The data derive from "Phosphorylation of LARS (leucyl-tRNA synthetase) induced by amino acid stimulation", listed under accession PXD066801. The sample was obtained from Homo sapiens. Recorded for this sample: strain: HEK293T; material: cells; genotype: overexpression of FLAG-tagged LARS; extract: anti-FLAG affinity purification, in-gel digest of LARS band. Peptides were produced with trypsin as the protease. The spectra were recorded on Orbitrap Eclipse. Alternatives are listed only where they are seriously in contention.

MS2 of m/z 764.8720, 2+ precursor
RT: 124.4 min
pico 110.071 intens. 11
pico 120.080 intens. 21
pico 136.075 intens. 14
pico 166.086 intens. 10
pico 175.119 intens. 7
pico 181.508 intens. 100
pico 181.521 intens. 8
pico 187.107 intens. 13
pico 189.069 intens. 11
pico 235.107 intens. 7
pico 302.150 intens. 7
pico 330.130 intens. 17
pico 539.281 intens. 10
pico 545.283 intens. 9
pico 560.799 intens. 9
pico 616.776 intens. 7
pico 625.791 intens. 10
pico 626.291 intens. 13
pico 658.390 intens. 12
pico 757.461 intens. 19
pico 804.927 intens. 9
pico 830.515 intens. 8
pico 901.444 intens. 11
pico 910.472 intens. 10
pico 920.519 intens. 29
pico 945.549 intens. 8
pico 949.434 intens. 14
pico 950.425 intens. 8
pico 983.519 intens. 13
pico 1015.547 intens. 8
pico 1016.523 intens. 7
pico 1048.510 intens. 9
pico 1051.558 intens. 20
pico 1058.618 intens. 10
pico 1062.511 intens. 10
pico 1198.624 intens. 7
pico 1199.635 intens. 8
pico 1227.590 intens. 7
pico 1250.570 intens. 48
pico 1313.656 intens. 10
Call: MGIGGLDKEFSDIF (fairly confident, 85%) / something else (doubtful, 15%)
Chemical formula: C69H105N15O22S | Precursor mass error: +1.0 ppm | Explained intensity: 26% | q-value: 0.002 | Source protein: Vesicle-fusing ATPase (NSF, P46459) | Residues: 218-231 | Precursor neutral mass: 1527.729 Da
Labelled peaks:
m/z 1250.570: b12
m/z 120.080: immonium F
m/z 626.291: b7-H2O
m/z 189.069: b2
m/z 901.444: b9
m/z 166.086: y1
m/z 625.791: b12++
m/z 1048.510: b10
m/z 302.150: b3
m/z 1227.590: y11